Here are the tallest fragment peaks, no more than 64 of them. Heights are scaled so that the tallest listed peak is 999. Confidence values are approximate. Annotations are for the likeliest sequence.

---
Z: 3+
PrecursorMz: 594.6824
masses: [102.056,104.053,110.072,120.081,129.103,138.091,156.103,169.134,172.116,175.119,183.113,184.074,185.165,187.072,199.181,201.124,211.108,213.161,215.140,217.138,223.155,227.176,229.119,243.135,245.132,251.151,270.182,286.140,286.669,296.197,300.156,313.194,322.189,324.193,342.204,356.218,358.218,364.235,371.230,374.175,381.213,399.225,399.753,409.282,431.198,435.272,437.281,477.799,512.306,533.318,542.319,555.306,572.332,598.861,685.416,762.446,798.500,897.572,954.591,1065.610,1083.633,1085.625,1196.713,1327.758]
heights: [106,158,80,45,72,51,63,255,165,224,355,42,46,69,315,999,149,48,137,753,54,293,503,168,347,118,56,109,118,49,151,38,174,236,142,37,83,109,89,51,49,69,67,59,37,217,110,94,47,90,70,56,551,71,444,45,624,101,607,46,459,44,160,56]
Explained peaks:
175.119 y1 +R
322.189 y2 +F
435.272 y3 +I
572.332 y4 +H
286.669 y4(2+)
685.416 y5 +L
798.500 y6 +L
399.753 y6(2+)
897.572 y7 +V
954.591 y8 +G
477.799 y8(2+)
1083.633 y9 +E
542.319 y9(2+)
1196.713 y10 +L
598.861 y10(2+)
1327.758 y11 +M
229.119 b2 +EV
342.204 b3 +L
555.306 y4-NH3
533.318 y9-H2O(2+)
211.108 b2-H2O
324.193 b3-H2O
437.281 b4-H2O
102.056 a1
201.124 a2
185.165 internal-VL-CO
187.072 internal-EG
199.181 internal-LL-CO
213.161 internal-VL
215.140 internal-LE-CO
217.138 internal-LM-CO
223.155 internal-LH-CO
227.176 internal-LL
243.135 internal-LE
245.132 internal-LM
251.151 internal-LH
270.182 internal-GVL
286.140 internal-EGV
300.156 internal-LEG
358.218 internal-LLM
364.235 internal-LLH
374.175 internal-MLE
399.225 internal-LEGV
431.198 internal-MLEG
104.053 imm. M
110.072 imm. H
120.081 imm. F
Top candidate: EVLLMLEGVLLHIFR
Certainty: 99%
Formula: C84H140N20O20S
Precursor error: -1.1 ppm
Share of listed intensity explained: 87%
Cleavages seen: 13 of 14
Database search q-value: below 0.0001
Protein: Aspartate--tRNA ligase, cytoplasmic (NCU00915, Q7SFD2)
Position in protein: 385-399
Stretches of unproven order: E1-V2

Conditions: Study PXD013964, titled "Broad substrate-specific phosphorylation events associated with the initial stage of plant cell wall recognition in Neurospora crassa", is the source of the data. Material from Neurospora crassa was analysed. Sample details: strain: FGSC 2489; genotype: wild type; medium: Vogel's salts, pre-grown on 2% sucrose; treatment: D-xylose; dose: 2 mM; time: 2 minute. Enzyme used for proteolysis: trypsin. The instrument used was Q Exactive.